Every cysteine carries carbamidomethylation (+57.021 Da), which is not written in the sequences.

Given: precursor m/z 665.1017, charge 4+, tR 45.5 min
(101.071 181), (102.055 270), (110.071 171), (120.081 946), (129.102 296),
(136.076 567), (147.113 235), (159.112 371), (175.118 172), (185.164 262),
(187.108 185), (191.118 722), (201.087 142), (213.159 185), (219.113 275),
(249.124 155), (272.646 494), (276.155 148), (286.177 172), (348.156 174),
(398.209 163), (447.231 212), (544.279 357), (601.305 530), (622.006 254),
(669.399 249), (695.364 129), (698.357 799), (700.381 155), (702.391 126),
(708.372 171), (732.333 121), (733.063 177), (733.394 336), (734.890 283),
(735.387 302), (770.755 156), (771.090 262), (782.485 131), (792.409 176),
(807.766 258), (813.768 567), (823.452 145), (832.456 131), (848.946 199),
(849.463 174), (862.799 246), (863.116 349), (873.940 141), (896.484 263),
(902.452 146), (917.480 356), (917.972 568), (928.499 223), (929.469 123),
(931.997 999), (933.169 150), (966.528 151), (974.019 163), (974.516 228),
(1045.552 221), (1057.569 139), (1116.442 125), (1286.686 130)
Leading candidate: AFELLHLHLDLRAEFGPPGPGAGSR
Reliability: high
Bonds covered: 16 of 24; Protein match: Aminopeptidase B (RNPEP, Q9H4A4); Observed mass: 2656.378 Da; Residues the ladder does not order: L11-G16, G21-S24
Peak identities: 175.118 -> y1; 447.231 -> y5; 544.279 -> y6; 272.646 -> y6(2+); 601.305 -> y7; 698.357 -> y8; 398.209 -> y9(2+); 734.890 -> y15(2+); 792.409 -> y16(2+); 848.946 -> y17(2+); 917.480 -> y18(2+); 974.019 -> y19(2+); 695.364 -> y20(3+); 733.063 -> y21(3+); 770.755 -> y22(3+); 813.768 -> y23(3+); 862.799 -> y24(3+); 219.113 -> b2; 348.156 -> b3; 931.997 -> b16(2+); 1057.569 -> b19(2+); 191.118 -> a2; 201.087 -> int AE; 102.055 -> imm. E; 110.071 -> imm. H; 120.081 -> imm. F; 733.394 -> y21(3+) 13C; 735.387 -> y15(2+) 13C; 771.090 -> y22(3+) 13C; 974.516 -> y19(2+) 13C

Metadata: organism=Homo sapiens. Protease used: trypsin. Acquired with HCD fragmentation.